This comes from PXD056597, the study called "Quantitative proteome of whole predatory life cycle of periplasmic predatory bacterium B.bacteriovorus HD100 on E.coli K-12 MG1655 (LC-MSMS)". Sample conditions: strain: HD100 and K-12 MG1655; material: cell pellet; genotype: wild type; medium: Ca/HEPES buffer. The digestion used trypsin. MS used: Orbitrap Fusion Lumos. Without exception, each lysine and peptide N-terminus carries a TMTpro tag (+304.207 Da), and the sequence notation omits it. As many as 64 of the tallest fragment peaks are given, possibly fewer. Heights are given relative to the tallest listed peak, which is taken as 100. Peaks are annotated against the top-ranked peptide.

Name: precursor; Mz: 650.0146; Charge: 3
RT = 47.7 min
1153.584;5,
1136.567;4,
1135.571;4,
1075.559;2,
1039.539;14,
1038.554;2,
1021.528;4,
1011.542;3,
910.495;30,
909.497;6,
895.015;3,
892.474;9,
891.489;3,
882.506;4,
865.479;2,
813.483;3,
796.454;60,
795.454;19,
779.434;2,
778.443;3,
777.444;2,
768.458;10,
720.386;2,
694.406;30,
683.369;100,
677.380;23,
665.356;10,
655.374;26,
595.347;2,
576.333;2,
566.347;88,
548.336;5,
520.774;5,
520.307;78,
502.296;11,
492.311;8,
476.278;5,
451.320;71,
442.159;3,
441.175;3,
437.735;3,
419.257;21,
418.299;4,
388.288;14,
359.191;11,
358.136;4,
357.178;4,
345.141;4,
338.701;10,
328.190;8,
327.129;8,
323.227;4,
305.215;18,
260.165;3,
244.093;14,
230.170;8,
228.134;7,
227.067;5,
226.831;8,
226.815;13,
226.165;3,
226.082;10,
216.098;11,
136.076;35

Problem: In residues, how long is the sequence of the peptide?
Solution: It contains 11 residues.

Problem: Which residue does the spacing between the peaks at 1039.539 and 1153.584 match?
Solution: Spacing 114.045 -> asparagine (N), residue mass 114.043.

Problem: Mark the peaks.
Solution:
136.08 → imm(Y)
216.10 → int(NT)
226.08 → int(NE-H2O)
226.17 → y1++
228.13 → int(LN)
244.09 → int(NE)
305.22 → whole tag
327.13 → int(ENT-H2O)
338.70 → y3-H2O++
345.14 → int(ENT)
357.18 → int(LNE)
358.14 → int(NEN)
419.26 → b1+
451.32 → y1+
492.31 → a2+
502.30 → b2-H2O+
520.31 → b2+
548.34 → y2-H2O+
566.35 → y2+
655.37 → a3+
665.36 → b3-H2O+
677.38 → y3-NH3+
683.37 → b3+
694.41 → y3+
768.46 → a4+
777.44 → y4-H2O+
778.44 → b4-H2O+
779.43 → b4-NH3+
795.45 → y4+
796.45 → b4+
882.51 → a5+
891.49 → y5-H2O+
909.50 → y5+
910.50 → b5+
1011.54 → a6+
1021.53 → b6-H2O+
1039.54 → b6+
1135.57 → b7-H2O+
1136.57 → b7-H2O+ isotope
1153.58 → b7+

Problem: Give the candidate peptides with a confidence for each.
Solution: NTYLNENTQDK
Est. probability: 99%
Runners-up: none in contention